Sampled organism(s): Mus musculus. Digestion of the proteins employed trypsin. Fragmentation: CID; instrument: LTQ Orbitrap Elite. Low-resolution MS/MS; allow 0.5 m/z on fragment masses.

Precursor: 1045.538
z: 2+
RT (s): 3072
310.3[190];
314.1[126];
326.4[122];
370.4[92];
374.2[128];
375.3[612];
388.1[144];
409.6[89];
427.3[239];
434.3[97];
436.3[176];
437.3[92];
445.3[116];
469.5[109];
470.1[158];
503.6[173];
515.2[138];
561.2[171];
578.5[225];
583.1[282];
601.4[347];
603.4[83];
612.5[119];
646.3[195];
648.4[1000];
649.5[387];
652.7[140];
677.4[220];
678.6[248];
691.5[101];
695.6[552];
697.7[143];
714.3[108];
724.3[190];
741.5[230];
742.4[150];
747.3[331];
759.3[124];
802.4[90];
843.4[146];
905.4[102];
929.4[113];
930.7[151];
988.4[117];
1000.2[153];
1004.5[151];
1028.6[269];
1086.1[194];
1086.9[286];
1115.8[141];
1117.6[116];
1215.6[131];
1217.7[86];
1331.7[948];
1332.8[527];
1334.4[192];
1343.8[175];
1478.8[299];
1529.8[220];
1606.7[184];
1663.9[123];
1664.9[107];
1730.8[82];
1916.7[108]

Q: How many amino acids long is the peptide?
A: 18 amino acid residues.

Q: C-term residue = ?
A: That is arginine (R).

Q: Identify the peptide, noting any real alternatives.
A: LLVTGQM(ox)PTEEQVSWLSR
P(correct): 0.99
Other candidates: none in contention

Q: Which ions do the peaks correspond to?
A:
b3	326.4
y3	375.3
b4	427.3
y4	561.2
b6	612.5
y5	648.4
y5 iso1	649.5
b7-H2O	741.5
y6	747.3
b7	759.3
y8	1004.5
b11	1215.6
y11	1331.7
y11 iso1	1332.8
b12	1343.8
y12	1478.8
b14	1529.8
y13	1606.7
y14	1663.9
y14 iso1	1664.9